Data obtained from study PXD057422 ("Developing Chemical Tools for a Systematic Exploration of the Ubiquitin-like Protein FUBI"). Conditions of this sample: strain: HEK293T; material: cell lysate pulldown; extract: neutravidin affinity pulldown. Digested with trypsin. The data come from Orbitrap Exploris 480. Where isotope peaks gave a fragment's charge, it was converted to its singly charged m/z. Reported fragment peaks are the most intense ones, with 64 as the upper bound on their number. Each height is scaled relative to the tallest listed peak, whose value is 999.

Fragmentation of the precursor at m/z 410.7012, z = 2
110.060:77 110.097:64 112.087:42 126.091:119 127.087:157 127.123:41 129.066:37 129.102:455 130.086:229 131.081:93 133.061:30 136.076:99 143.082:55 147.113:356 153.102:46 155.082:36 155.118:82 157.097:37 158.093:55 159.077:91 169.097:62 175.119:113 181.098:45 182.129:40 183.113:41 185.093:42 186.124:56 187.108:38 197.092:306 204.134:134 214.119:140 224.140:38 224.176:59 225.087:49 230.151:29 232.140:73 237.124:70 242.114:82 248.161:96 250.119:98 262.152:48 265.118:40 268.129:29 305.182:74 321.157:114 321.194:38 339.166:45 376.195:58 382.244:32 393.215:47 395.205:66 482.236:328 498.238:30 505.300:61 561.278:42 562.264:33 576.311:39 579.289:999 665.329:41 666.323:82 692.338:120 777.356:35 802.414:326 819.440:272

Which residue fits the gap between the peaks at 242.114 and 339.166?
Between the peaks lies a gap of 97.052, matching proline (P), for which the residue mass is 97.053.

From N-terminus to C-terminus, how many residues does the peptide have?
Number of residues: 7.

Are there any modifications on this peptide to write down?
Yes. On the peptide: an acetaldehyde adduct on the N-terminus.

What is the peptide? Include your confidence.
[Delta:H(2)C(2)]-QSPSYGR
Reliability: good, 85%
Runners-up: none found

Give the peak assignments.
Imm-R-NH3 at 112.087; a1 at 127.087; Imm-Y at 136.076; b1 at 155.082; y1-NH3 at 158.093; y1 at 175.119; a2 at 214.119; b2-NH3 at 225.087; y2 at 232.140; b2 at 242.114; b3-H2O at 321.157; b3 at 339.166; y3 at 395.205; y4 at 482.236; y5-H2O at 561.278; y5-NH3 at 562.264; y5 at 579.289; y6 at 666.323